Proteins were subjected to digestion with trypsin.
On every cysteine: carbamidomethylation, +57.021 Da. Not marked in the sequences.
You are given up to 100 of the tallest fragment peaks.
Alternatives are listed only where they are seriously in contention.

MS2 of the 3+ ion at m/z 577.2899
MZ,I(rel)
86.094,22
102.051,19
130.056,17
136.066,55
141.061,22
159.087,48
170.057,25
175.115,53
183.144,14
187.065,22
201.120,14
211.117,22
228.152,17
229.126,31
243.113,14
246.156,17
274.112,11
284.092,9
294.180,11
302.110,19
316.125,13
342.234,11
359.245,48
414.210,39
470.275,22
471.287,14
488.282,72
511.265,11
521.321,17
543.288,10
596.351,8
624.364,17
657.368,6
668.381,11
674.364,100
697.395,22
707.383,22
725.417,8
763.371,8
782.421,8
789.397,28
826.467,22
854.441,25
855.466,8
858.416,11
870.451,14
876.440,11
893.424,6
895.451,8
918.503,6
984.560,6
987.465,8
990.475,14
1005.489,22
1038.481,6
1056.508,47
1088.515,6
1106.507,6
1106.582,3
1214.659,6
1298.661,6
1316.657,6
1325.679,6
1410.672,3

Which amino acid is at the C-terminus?
Arginine [R].

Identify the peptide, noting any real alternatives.
1. GEARPLTESDWEIAR (0.99)

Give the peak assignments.
* 674.364 = y5
* 488.282 = y4
* 175.115 = y1
* 359.245 = y3
* 1056.508 = b10
* 414.210 = b4
* 229.126 = y2-NH3
* 789.397 = y6
* 854.441 = b8
* 1005.489 = y8
* 187.065 = b2
* 86.094 = imm(L/I)
* 470.275 = y4-H2O
* 697.395 = a7
* 707.383 = b7-H2O
* 302.110 = DW internal
* 246.156 = y2
* 624.364 = b6
* 316.125 = WE internal
* 511.265 = b5
* 876.440 = y7
* 858.416 = y7-H2O
* 725.417 = b7
* 596.351 = a6
* 763.371 = y13-H2O++
* 987.465 = y8-H2O
* 1106.507 = y9
* 1038.481 = b10-H2O
* 1088.515 = y9-H2O
* 1298.661 = y11-H2O
* 1316.657 = y11

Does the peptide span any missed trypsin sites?
Missed cleavages: none.

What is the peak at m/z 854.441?
m/z 854.441 represents b8, namely the first 8 residues (GEARPLTE), charge 1+.

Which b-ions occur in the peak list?
b2, b4, b5, b6, b7, b8 and b10.

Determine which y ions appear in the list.
y1, y2, y3, y4, y5, y6, y7, y8, y9 and y11.